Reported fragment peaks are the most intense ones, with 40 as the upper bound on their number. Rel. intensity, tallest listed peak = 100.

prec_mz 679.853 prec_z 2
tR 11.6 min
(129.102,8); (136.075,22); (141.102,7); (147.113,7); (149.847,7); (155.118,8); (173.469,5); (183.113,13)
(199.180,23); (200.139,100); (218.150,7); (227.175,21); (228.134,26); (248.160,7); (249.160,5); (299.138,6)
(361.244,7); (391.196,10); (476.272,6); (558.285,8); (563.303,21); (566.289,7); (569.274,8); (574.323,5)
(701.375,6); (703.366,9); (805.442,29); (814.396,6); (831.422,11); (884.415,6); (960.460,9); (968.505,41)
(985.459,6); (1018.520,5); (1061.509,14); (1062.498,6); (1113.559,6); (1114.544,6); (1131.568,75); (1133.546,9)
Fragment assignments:
- 147.113: y1
- 248.160: y2
- 361.244: y3
- 476.272: y4
- 563.303: y5
- 805.442: y6
- 968.505: y7
- 1131.568: y8
- 566.289: y8++
- 228.134: b2
- 391.196: b3
- 129.102: y1-H2O
- 1113.559: y8-H2O
- 1114.544: y8-NH3
- 200.139: a2
- 558.285: internal K[GG]SDL
- 569.274: internal YYK[GG]
- 136.075: imm(Y)
Peptide: NIYYK[GG]SDLTK
Reliability: near certain, 99%
Chemical formula: C61H95N15O20 | Matched intensity: 67% | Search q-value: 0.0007 | Protein's organism: Mus musculus

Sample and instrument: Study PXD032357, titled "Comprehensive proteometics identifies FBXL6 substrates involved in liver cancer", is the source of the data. Species: Mus musculus. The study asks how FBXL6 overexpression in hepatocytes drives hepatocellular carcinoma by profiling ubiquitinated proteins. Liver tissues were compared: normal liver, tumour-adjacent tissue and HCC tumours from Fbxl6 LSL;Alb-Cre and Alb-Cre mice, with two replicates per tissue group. Sample conditions: material: liver tissue; health: tumour-adjacent tissue. Digestion: trypsin. These are HCD spectra acquired on Orbitrap Fusion.